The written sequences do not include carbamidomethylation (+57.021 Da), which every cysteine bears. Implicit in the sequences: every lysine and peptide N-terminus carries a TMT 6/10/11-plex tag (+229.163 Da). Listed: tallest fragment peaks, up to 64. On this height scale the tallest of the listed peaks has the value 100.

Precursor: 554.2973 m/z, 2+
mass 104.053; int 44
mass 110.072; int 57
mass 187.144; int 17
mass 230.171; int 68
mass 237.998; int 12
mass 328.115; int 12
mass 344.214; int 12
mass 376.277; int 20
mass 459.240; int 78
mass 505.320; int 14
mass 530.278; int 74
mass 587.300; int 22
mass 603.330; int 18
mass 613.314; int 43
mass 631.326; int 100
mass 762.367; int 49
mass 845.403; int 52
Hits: {"NDATMTIL": "98%"}
Chemical formula: C44[13C]4H83N10[15N]O16S | Theoretical neutral mass: 1106.5845 Da | Explained intensity: 78% | Bonds covered: 5 of 7 | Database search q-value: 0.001 | Measured neutral mass: 1106.580 Da | Termini: one end was not made by the enzyme
Ion assignments: 104.05 -> M immonium, 230.17 -> intact tag, 344.21 -> b1+, 459.24 -> b2+, 530.28 -> b3+, 603.33 -> a4+, 613.31 -> b4-H2O+, 631.33 -> b4+, 762.37 -> b5+, 845.40 -> b6-H2O+

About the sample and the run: Taxon: Danio rerio. The sample: material: liver; time: 21 days exposure. Digestion: trypsin. Instrument | Q Exactive.